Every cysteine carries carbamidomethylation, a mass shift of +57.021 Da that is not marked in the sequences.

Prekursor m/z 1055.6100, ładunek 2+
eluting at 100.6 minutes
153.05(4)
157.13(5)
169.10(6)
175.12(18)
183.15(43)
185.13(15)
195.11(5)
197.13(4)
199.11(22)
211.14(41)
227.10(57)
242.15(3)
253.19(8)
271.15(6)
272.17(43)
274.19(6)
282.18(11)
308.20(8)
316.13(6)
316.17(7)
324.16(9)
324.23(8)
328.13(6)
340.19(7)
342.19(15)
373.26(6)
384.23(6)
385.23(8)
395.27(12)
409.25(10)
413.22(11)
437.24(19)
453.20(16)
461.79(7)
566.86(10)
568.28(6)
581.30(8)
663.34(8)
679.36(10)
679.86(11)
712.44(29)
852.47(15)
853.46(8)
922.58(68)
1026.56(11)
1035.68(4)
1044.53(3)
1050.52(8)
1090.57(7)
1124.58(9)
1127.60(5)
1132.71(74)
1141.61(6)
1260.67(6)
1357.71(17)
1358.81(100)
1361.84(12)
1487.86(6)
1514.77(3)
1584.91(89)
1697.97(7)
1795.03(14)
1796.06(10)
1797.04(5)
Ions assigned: 175.12 y1, 274.19 y2, 373.26 y3, 712.44 y6, 922.58 y8, 1132.71 y10, 566.86 y10(2+), 1358.81 y12, 1487.86 y13, 1584.91 y14, 1795.03 y16, 185.13 b2, 316.17 b3, 413.22 b4, 157.13 a2, 385.23 a4, 183.15 int. PL-CO, 199.11 int. PE-CO, 211.14 int. PL, 227.10 int. PE, 308.20 int. PLP, 324.16 int. PEP, 324.23 int. LPL, 340.19 int. LPE, 342.19 int. MPL, 437.24 int. PLPE, 453.20 int. PEPE, 663.34 int. PLPEPE
Top candidate: LAMPLPEPEPLPLPLEVVR (prob. 99%)
Modifications: none; Error: +6.9 ppm; Intensity explained: 70%; From protein: RNA-binding protein 42 (RBM42, Q9BTD8); Location: 288-306; Order taken from the database: L1-A2, P8-E9, P10-L11, P12-L13, P14-E16

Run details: Derived from Homo sapiens. Experimental condition: extract: multiplexed inhibitor bead enrichment, on-bead trypsin digestion; method: Q Exactive LC-MS/MS. Fragmentation: HCD.